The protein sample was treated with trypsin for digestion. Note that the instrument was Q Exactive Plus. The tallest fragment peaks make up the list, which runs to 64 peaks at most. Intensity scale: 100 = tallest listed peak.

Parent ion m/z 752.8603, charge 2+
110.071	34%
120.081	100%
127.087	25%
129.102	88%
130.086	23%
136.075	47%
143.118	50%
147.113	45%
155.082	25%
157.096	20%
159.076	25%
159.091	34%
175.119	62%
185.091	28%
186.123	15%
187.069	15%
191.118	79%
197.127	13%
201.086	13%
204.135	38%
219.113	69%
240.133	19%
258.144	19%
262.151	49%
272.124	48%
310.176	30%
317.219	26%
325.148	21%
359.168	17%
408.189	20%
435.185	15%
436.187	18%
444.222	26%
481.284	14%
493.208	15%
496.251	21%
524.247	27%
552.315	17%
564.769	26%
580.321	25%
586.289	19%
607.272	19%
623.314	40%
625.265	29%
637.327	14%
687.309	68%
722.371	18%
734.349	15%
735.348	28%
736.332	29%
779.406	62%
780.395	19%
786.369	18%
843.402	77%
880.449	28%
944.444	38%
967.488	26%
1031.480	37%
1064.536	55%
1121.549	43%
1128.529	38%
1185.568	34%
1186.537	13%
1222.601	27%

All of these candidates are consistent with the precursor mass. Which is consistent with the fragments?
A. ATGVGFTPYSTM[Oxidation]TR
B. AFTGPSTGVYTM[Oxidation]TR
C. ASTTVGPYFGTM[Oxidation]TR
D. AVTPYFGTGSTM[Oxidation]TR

Answer: B
Matched b and y fragment ions: 2 for A, 11 for B, 3 for C and 2 for D.

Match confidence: very high, 99%
Fragment assignments: 175.119 (y1), 524.247 (y4), 687.309 (y5), 786.369 (y6), 843.402 (y7), 944.444 (y8), 1031.480 (y9), 1128.529 (y10), 564.769 (y10 2+), 1185.568 (y11), 219.113 (b2), 623.314 (y5-CH4SO), 779.406 (y7-CH4SO), 880.449 (y8-CH4SO), 1064.536 (y10-CH4SO), 1121.549 (y11-CH4SO), 1222.601 (y12-CH4SO), 359.168 (b4-H2O), 191.118 (a2), 240.133 (int(TGV-H2O)), 258.144 (int(TGV)), 120.081 (immonium F), 136.075 (immonium Y)